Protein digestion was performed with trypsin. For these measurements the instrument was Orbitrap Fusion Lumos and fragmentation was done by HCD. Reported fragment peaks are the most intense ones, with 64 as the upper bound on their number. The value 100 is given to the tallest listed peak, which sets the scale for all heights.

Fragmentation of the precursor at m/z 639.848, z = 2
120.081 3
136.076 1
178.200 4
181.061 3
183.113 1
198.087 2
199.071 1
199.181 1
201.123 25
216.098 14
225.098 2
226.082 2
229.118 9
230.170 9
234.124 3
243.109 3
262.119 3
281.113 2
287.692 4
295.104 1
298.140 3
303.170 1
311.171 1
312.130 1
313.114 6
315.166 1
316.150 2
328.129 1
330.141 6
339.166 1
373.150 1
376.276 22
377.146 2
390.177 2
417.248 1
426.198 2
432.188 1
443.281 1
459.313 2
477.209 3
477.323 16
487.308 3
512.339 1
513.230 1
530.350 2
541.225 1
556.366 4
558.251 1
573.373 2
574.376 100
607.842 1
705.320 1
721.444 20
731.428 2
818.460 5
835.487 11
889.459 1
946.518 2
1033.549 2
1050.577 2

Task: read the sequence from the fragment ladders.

The 2+ precursor at m/z 639.848 corresponds to a neutral mass of 1277.681 Da.

From a start of water plus a proton (19.018), the y ions read from the C-terminal end:
y1 376.276: +357.258 = K(+229.16)
y2 477.323: +101.047 = T
y3 574.376: +97.053 = P
y4 721.444: +147.068 = F
y5 835.487: +114.043 = N
y7 1050.577: +215.090 = possibly N + T, or Q + S (order not shown)
From the end of the y ladder to the whole peptide (MH+): 228.11 = possibly D + L/I, or E + V, or M + P (order not shown)

The b-ion series, read from the N-terminus, with a start of 1.007 (one proton):
b2 229.118: +228.111 = possibly D + L/I, or E + V, or M + P (order not shown)
b3 316.150: +87.032 = S
b5 558.251: +242.101 = possibly N + Q (order not shown)
b6 705.320: +147.069 = F
Mass difference, last b ion to MH+ minus H2O: 555.36 = an unassigned stretch

Between the cleavages of b 316.150 and y 835.487, by the precursor mass: 128.06 = Q

Partial sequence: [228.111]SQNFPTK[TMT6plex].

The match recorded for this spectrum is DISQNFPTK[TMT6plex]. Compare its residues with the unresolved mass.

DI accounts for the 228.111 gap (calc. 228.111).
Calculated mass 1277.682 Da; observed 1277.681 Da.

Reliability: confident, 99%
Fragment assignments:
imm. F: 120.08
internal SQ-H2O: 198.09
a2+: 201.12
internal SQ: 216.10
b2+: 229.12
cleaved tag: 230.17
internal NF-CO: 234.12
internal QN: 243.11
internal NF: 262.12
b3-H2O+: 298.14
internal SQN-H2O: 312.13
b3+: 316.15
internal SQN: 330.14
y1+: 376.28
internal QNF: 390.18
b4-H2O+: 426.20
y2-H2O+: 459.31
internal SQNF: 477.21
y2+: 477.32
b5-NH3+: 541.23
y3-H2O+: 556.37
b5+: 558.25
y3+: 574.38
b6+: 705.32
y4+: 721.44
y5-NH3+: 818.46
y5+: 835.49
y6-NH3+: 946.52
y7-NH3+: 1033.55
y7+: 1050.58